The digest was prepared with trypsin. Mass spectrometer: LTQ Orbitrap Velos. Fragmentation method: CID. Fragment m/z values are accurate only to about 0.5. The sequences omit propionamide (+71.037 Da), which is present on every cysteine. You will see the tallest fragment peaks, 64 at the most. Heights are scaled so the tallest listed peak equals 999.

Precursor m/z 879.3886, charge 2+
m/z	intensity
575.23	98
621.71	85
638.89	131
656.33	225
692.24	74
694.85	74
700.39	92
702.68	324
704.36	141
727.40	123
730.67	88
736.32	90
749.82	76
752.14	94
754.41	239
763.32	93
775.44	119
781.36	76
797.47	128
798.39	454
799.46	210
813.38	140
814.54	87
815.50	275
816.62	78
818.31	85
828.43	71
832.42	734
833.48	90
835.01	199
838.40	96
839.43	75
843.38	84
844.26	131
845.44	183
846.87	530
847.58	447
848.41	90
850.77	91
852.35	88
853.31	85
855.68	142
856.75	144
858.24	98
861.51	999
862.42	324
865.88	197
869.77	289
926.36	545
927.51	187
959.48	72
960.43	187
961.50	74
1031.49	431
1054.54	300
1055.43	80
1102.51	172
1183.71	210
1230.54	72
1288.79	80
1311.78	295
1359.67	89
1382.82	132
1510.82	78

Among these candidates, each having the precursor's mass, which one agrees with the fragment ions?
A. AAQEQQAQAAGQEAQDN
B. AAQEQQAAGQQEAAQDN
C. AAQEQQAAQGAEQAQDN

C, AAQEQQAAQGAEQAQDN. Count the b and y ions that match: 13 for A, 12 for B and 17 for C.

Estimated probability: 99%
Labelled peaks: 575.23 = y5, 704.36 = y6, 775.44 = y7, 832.42 = y8, 960.43 = y9, 1031.49 = y10, 1102.51 = y11, 1230.54 = y12, 656.33 = b6, 727.40 = b7, 798.39 = b8, 926.36 = b9, 1054.54 = b11, 1183.71 = b12, 1382.82 = b14, 1510.82 = b15, 781.36 = b8-NH3, 799.46 = b8 M+1, 833.48 = y8 M+1, 927.51 = b9 M+1, 961.50 = y9 M+1, 1055.43 = b11 M+1